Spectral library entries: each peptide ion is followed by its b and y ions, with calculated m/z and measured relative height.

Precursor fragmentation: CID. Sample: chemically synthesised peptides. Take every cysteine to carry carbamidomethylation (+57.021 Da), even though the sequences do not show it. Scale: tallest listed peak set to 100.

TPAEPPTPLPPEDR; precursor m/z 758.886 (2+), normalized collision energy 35
m/z 270.145 (I=2)[b3] m/z 290.146 (I=2)[y2]
m/z 399.187 (I=15)[b4] m/z 412.219 (I=1)[y7²⁺]
m/z 419.188 (I=1)[y3] m/z 462.743 (I=1)[y8²⁺]
m/z 496.240 (I=1)[b5] m/z 511.269 (I=1)[y9²⁺]
m/z 516.241 (I=1)[y4] m/z 559.796 (I=100)[y10²⁺]
m/z 593.293 (I=1)[b6] m/z 613.294 (I=21)[y5]
m/z 624.317 (I=1)[y11²⁺] m/z 659.836 (I=1)[y12²⁺]
m/z 694.341 (I=4)[b7] m/z 708.362 (I=3)[y13²⁺]
m/z 726.378 (I=1)[y6] m/z 791.393 (I=1)[b8]
m/z 823.431 (I=10)[y7] m/z 904.477 (I=14)[b9]
m/z 924.479 (I=1)[y8] m/z 1001.530 (I=1)[b10]
m/z 1021.531 (I=7)[y9] m/z 1098.583 (I=1)[b11]
m/z 1118.584 (I=57)[y10] m/z 1227.626 (I=2)[b12]
m/z 1247.627 (I=2)[y11] m/z 1318.664 (I=2)[y12]
m/z 1342.652 (I=1)[b13]

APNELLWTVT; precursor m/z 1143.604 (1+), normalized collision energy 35
m/z 412.183 (I=4)[b4] m/z 506.261 (I=1)[y4]
m/z 525.267 (I=9)[b5] m/z 619.345 (I=1)[y5]
m/z 638.351 (I=43)[b6] m/z 732.429 (I=1)[y6]
m/z 824.430 (I=76)[b7] m/z 861.472 (I=1)[y7]
m/z 925.478 (I=42)[b8] m/z 975.515 (I=1)[y8]
m/z 1024.546 (I=100)[b9] m/z 1072.567 (I=1)[y9]

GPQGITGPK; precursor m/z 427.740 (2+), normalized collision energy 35
m/z 147.113 (I=1)[y1] m/z 155.081 (I=10)[b2]
m/z 201.621 (I=1)[y4²⁺] m/z 244.166 (I=2)[y2]
m/z 258.163 (I=1)[y5²⁺] m/z 283.140 (I=6)[b3]
m/z 286.674 (I=1)[y6²⁺] m/z 301.187 (I=17)[y3]
m/z 340.162 (I=4)[b4] m/z 350.703 (I=12)[y7²⁺]
m/z 399.229 (I=23)[y8²⁺] m/z 402.235 (I=18)[y4]
m/z 453.246 (I=6)[b5] m/z 515.319 (I=9)[y5]
m/z 554.293 (I=6)[b6] m/z 572.340 (I=100)[y6]
m/z 611.315 (I=2)[b7] m/z 700.399 (I=33)[y7]
m/z 708.367 (I=1)[b8] m/z 797.452 (I=1)[y8]

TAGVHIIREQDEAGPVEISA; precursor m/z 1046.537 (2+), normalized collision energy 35
m/z 329.182 (I=1)[b4] m/z 419.214 (I=1)[y4]
m/z 466.241 (I=3)[b5] m/z 518.282 (I=1)[y5]
m/z 553.309 (I=1)[b10²⁺] m/z 579.325 (I=6)[b6]
m/z 610.823 (I=2)[b11²⁺] m/z 615.335 (I=4)[y6]
m/z 672.356 (I=6)[y7] m/z 675.344 (I=1)[b12²⁺]
m/z 692.409 (I=5)[b7] m/z 700.836 (I=1)[y13²⁺]
m/z 710.863 (I=6)[b13²⁺] m/z 739.373 (I=9)[b14²⁺]
m/z 743.393 (I=4)[y8] m/z 757.378 (I=1)[y14²⁺]
m/z 787.900 (I=5)[b15²⁺] m/z 837.434 (I=21)[b16²⁺]
m/z 848.510 (I=5)[b8] m/z 872.436 (I=6)[y9]
m/z 882.450 (I=4)[y16²⁺] m/z 901.955 (I=100)[b17²⁺]
m/z 931.984 (I=1)[y17²⁺] m/z 960.495 (I=6)[y18²⁺]
m/z 977.553 (I=5)[b9] m/z 987.463 (I=3)[y10]
m/z 996.013 (I=1)[y19²⁺] m/z 1002.013 (I=33)[b19²⁺]
m/z 1105.611 (I=9)[b10] m/z 1115.521 (I=1)[y11]
m/z 1220.638 (I=20)[b11] m/z 1244.564 (I=1)[y12]
m/z 1349.681 (I=17)[b12] m/z 1400.665 (I=8)[y13]
m/z 1420.718 (I=30)[b13] m/z 1477.739 (I=17)[b14]
m/z 1513.749 (I=8)[y14] m/z 1574.792 (I=1)[b15]
m/z 1626.833 (I=3)[y15] m/z 1673.861 (I=3)[b16]
m/z 1763.892 (I=1)[y16] m/z 1802.903 (I=1)[b17]
m/z 1919.982 (I=1)[y18]

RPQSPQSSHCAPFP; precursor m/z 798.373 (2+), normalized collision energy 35
m/z 254.161 (I=1)[b2] m/z 263.139 (I=1)[y2]
m/z 360.192 (I=5)[y3] m/z 382.220 (I=1)[b3]
m/z 391.201 (I=1)[b7²⁺] m/z 431.229 (I=3)[y4]
m/z 469.252 (I=1)[b4] m/z 503.247 (I=1)[b9²⁺]
m/z 564.251 (I=1)[y10²⁺] m/z 566.305 (I=1)[b5]
m/z 583.262 (I=9)[b10²⁺] m/z 591.260 (I=2)[y5]
m/z 618.781 (I=32)[b11²⁺] m/z 667.307 (I=11)[b12²⁺]
m/z 671.796 (I=1)[y12²⁺] m/z 694.363 (I=2)[b6]
m/z 720.322 (I=1)[y13²⁺] m/z 728.318 (I=4)[y6]
m/z 740.841 (I=100)[b13²⁺] m/z 781.395 (I=7)[b7]
m/z 815.350 (I=1)[y7] m/z 868.427 (I=5)[b8]
m/z 902.383 (I=2)[y8] m/z 1005.486 (I=11)[b9]
m/z 1030.441 (I=1)[y9] m/z 1127.494 (I=2)[y10]
m/z 1165.517 (I=9)[b10] m/z 1214.526 (I=1)[y11]
m/z 1236.554 (I=31)[b11] m/z 1342.584 (I=1)[y12]
m/z 1439.637 (I=1)[y13] m/z 1480.675 (I=1)[b13]

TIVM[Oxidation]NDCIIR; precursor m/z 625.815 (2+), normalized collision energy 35
m/z 175.119 (I=1)[y1] m/z 215.139 (I=6)[b2]
m/z 288.203 (I=5)[y2] m/z 314.207 (I=4)[b3]
m/z 338.676 (I=1)[y5²⁺] m/z 401.287 (I=3)[y3]
m/z 461.243 (I=4)[b4] m/z 469.215 (I=5)[y7²⁺]
m/z 518.749 (I=100)[y8²⁺] m/z 561.318 (I=7)[y4]
m/z 575.286 (I=4)[b5] m/z 575.291 (I=4)[y9²⁺]
m/z 676.345 (I=5)[y5] m/z 690.313 (I=3)[b6]
m/z 790.388 (I=17)[y6] m/z 850.343 (I=3)[b7]
m/z 937.423 (I=23)[y7] m/z 963.427 (I=3)[b8]
m/z 1036.491 (I=26)[y8] m/z 1076.511 (I=5)[b9]
m/z 1149.575 (I=1)[y9]

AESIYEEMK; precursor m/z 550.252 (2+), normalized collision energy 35
m/z 201.087 (I=25)[b2] m/z 278.153 (I=5)[y2]
m/z 288.119 (I=7)[b3] m/z 350.155 (I=1)[y5²⁺]
m/z 401.203 (I=8)[b4] m/z 407.196 (I=5)[y3]
m/z 450.213 (I=6)[y7²⁺] m/z 514.734 (I=2)[y8²⁺]
m/z 536.238 (I=12)[y4] m/z 564.266 (I=2)[b5]
m/z 693.309 (I=2)[b6] m/z 699.302 (I=52)[y5]
m/z 812.386 (I=14)[y6] m/z 822.352 (I=3)[b7]
m/z 899.418 (I=100)[y7] m/z 953.392 (I=3)[b8]
m/z 1028.460 (I=1)[y8]

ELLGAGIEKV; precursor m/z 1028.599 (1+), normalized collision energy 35
m/z 356.218 (I=2)[b3] m/z 375.224 (I=11)[y3]
m/z 413.239 (I=3)[b4] m/z 484.277 (I=8)[b5]
m/z 488.308 (I=11)[y4] m/z 541.298 (I=55)[b6]
m/z 545.329 (I=47)[y5] m/z 616.366 (I=23)[y6]
m/z 654.382 (I=51)[b7] m/z 673.388 (I=100)[y7]
m/z 783.425 (I=50)[b8] m/z 786.472 (I=72)[y8]
m/z 899.556 (I=31)[y9] m/z 911.520 (I=44)[b9]

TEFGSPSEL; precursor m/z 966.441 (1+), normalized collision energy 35
m/z 348.177 (I=1)[y3] m/z 378.166 (I=1)[b3]
m/z 435.187 (I=1)[b4] m/z 445.229 (I=100)[y4]
m/z 522.219 (I=6)[b5] m/z 532.261 (I=10)[y5]
m/z 589.283 (I=11)[y6] m/z 619.272 (I=3)[b6]
m/z 706.304 (I=8)[b7] m/z 736.351 (I=72)[y7]
m/z 835.347 (I=44)[b8] m/z 865.394 (I=1)[y8]

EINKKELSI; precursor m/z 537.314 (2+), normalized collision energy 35
m/z 219.134 (I=45)[y2] m/z 243.134 (I=16)[b2]
m/z 243.140 (I=16)[b4²⁺] m/z 295.181 (I=1)[y5²⁺]
m/z 332.218 (I=8)[y3] m/z 357.177 (I=3)[b3]
m/z 359.229 (I=3)[y6²⁺] m/z 416.250 (I=76)[y7²⁺]
m/z 428.250 (I=6)[b7²⁺] m/z 461.261 (I=3)[y4]
m/z 471.766 (I=100)[b8²⁺] m/z 472.792 (I=57)[y8²⁺]
m/z 485.272 (I=3)[b4] m/z 589.356 (I=35)[y5]
m/z 613.367 (I=12)[b5] m/z 717.451 (I=21)[y6]
m/z 742.409 (I=10)[b6] m/z 831.493 (I=51)[y7]
m/z 855.493 (I=39)[b7] m/z 942.525 (I=5)[b8]
m/z 944.578 (I=1)[y8]

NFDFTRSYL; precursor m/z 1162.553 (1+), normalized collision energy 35
m/z 377.146 (I=3)[b3] m/z 382.197 (I=1)[y3]
m/z 524.214 (I=1)[b4] m/z 538.298 (I=2)[y4]
m/z 625.262 (I=2)[b5] m/z 639.346 (I=3)[y5]
m/z 781.363 (I=13)[b6] m/z 786.414 (I=100)[y6]
m/z 868.395 (I=4)[b7] m/z 901.441 (I=8)[y7]
m/z 1031.458 (I=8)[b8] m/z 1048.510 (I=4)[y8]